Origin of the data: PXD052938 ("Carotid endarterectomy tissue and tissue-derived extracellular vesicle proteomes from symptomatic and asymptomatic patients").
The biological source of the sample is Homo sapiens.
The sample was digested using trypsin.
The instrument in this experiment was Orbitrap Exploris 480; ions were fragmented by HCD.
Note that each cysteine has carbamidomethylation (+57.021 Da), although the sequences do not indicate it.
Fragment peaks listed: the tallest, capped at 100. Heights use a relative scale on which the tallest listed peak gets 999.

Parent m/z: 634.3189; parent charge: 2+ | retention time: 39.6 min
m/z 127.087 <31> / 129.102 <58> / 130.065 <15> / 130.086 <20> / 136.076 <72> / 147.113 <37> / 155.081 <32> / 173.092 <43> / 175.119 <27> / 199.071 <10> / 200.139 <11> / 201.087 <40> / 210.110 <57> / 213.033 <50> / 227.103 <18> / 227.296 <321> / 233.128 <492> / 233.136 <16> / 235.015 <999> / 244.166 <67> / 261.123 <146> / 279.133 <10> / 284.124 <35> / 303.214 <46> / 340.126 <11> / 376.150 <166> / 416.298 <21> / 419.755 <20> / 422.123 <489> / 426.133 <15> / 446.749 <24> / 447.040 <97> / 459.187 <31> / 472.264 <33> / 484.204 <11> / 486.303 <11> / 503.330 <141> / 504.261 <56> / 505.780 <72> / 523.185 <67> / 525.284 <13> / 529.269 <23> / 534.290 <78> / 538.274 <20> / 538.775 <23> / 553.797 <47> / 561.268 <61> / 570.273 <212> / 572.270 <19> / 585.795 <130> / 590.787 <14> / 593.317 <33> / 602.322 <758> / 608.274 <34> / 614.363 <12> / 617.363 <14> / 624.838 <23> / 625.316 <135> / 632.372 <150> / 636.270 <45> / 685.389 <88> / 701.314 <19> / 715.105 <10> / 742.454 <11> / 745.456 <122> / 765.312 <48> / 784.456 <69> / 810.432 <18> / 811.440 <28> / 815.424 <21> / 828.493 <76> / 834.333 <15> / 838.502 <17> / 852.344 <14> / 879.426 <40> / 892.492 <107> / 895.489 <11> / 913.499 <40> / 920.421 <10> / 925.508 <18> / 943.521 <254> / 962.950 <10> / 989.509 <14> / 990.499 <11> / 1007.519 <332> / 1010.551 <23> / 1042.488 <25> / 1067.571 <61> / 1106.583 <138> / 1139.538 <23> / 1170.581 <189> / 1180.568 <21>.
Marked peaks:
147.113 y1+
303.214 y2+
416.298 y3+
503.330 y4+
632.372 y5+
745.456 y6+
892.492 y7+
446.749 y7++
1007.519 y8+
504.261 y8++
1170.581 y9+
585.795 y9++
261.123 b2+
376.150 b3+
523.185 b4+
636.270 b5+
765.312 b6+
852.344 b7+
561.268 b9++
129.102 y1-H2O+
130.086 y1-NH3+
486.303 y4-NH3+
614.363 y5-H2O+
828.493 y7-CH4SO+
943.521 y8-CH4SO+
989.509 y8-H2O+
990.499 y8-NH3+
472.264 y8-CH4SO++
1106.583 y9-CH4SO+
553.797 y9-CH4SO++
459.187 b4-CH4SO+
572.270 b5-CH4SO+
701.314 b6-CH4SO+
834.333 b7-H2O+
233.128 a2+
608.274 a5+
602.322 parent-CH4SO++
625.316 parent-H2O++
426.133 internal-YDM(+15.99)
136.076 immonium Y
Proposed peptide: PYDM(+15.99)LESIRK - 0.99
Modified residues: oxidation on M4
Calculated monoisotopic mass: 1266.6278 Da
Explained intensity: 55%
Backbone bonds with an ion: 9 of 9
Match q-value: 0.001
Precursor neutral mass: 1266.623 Da
Termini: one end was not made by the enzyme